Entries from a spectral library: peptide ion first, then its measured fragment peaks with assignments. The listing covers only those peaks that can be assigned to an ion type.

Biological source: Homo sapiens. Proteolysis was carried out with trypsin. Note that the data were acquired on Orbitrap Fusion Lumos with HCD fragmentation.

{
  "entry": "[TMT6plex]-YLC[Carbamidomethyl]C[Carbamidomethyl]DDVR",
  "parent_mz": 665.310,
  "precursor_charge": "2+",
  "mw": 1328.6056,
  "ms2": [[133.043, 2, "imm. C(cam)"], [136.075, 7, "imm. Y"], [158.092, 5, "y1-NH3"], [175.119, 28, "y1"], [230.170, 35, "intact tag"], [257.161, 6, "y2-NH3"], [274.187, 100, "y2"], [365.239, 8, "a1"], [389.214, 11, "y3"], [391.091, 3, "int C[Carbamidomethyl]DD"], [393.234, 21, "b1"], [478.323, 3, "a2"], [506.318, 13, "b2"], [551.122, 4, "int C[Carbamidomethyl]C[Carbamidomethyl]DD"], [638.355, 3, "a3"], [656.796, 2, "prec-NH3++"], [798.387, 2, "a4"], [824.302, 5, "y6"], [826.386, 2, "b4"], [937.385, 8, "y7"], [941.406, 13, "b5"], [1056.431, 51, "b6"]]
}
Confidence: 0.99